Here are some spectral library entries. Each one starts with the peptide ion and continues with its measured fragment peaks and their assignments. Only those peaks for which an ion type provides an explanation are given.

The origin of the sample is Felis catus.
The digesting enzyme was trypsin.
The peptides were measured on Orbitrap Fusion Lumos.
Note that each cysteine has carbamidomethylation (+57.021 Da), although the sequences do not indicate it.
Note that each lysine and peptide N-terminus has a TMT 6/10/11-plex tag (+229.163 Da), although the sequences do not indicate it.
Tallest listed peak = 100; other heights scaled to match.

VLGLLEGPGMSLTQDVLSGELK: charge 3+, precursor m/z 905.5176
104.052 ... 16 (imm. M)
230.169 ... 89 (tag ion)
376.275 ... 100 (y1+)
489.358 ... 58 (y2+)
612.425 ... 41 (b4+)
675.420 ... 73 (y4+)
725.511 ... 34 (b5+)
762.455 ... 66 (y5+)
854.552 ... 71 (b6+)
875.534 ... 79 (y6+)
911.573 ... 72 (b7+)
1065.650 ... 29 (b9+)
1196.683 ... 25 (b10+)
Certainty: 99%

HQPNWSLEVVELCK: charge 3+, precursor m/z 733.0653
101.071 ... 6 (imm. Q)
110.071 ... 21 (imm. H)
159.091 ... 15 (imm. W)
230.170 ... 70 (tag ion)
353.696 ... 21 (b4++)
367.229 ... 18 (b1+)
376.275 ... 58 (y1+)
446.734 ... 33 (b5++)
481.245 ... 84 (b6-H2O++)
490.250 ... 36 (b6++)
495.288 ... 71 (b2+)
536.306 ... 100 (y2+)
537.788 ... 23 (b7-H2O++)
546.793 ... 18 (b7++)
611.313 ... 97 (b8++)
649.390 ... 62 (y3+)
660.850 ... 20 (b9++)
706.381 ... 18 (b4+)
727.385 ... 13 (precursor-NH3+++)
760.421 ... 18 (y4-H2O+)
778.434 ... 59 (y4+)
831.449 ... 45 (b12++)
877.501 ... 51 (y5+)
892.461 ... 12 (b5+)
979.490 ... 16 (b6+)
1221.626 ... 24 (b8+)
Certainty: 99%